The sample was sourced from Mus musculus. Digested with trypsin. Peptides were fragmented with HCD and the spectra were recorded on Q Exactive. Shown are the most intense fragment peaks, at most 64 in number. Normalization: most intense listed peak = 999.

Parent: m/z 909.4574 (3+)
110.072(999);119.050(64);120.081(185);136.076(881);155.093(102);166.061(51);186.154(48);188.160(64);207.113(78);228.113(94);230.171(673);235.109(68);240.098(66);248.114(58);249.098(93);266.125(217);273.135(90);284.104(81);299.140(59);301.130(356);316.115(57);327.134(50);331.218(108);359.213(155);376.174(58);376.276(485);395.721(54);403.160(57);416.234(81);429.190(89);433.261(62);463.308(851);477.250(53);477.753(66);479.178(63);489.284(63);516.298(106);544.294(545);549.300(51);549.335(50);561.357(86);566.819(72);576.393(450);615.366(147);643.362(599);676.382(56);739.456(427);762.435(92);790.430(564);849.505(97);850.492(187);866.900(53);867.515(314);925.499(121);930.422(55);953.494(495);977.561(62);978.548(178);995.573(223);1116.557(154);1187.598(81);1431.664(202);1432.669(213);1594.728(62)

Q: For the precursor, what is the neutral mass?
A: Result 2725.350 Da; calc: (m/z − 1.00728) × 3.

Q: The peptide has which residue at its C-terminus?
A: K, that is, lysine.

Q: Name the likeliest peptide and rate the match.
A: (+229.16)-EGQVFYYAEDYHQQYLSK(+229.16) 0.99

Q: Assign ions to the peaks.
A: 110.072 is immonium H, 136.076 is immonium Y, 463.308 is y2, 230.171 is whole tag, 643.362 is b4, 790.430 is b5, 544.294 is b3, 953.494 is b6, 376.276 is y1, 576.393 is y3, 739.456 is y4, 301.130 is internal YH, 867.515 is y5, 995.573 is y6, 266.125 is internal HQ, 1432.669 is b10 isotope, 1431.664 is b10, 850.492 is y5-17, 120.081 is immonium F, 978.548 is y6-17, 359.213 is b1, 1116.557 is b7, 615.366 is a4, 925.499 is a6, 331.218 is a1, 516.298 is a3, 849.505 is y5-18, 762.435 is a5, 273.135 is internal YH-28, 429.190 is internal YHQ, 1187.598 is b8, 416.234 is b2, 207.113 is internal YA-28, 566.819 is y7(2+), 235.109 is internal YA, 489.284 is y6-18(2+), 479.178 is internal YAED, 977.561 is y6-18, 1594.728 is b11, 299.140 is internal YY-28, 316.115 is internal AED, 930.422 is b13(2+), 327.134 is internal YY

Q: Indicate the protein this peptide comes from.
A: Mitochondrial peptide methionine sulfoxide reductase (Msra, Q9D6Y7), residues 195 to 212.

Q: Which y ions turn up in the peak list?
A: y1, y2, y3, y4, y5, y6 and y7.

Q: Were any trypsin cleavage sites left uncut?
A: No site was missed.

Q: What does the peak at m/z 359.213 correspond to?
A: m/z: 359.213 | Ion: b1 | Description: the first residue (E), charge 1+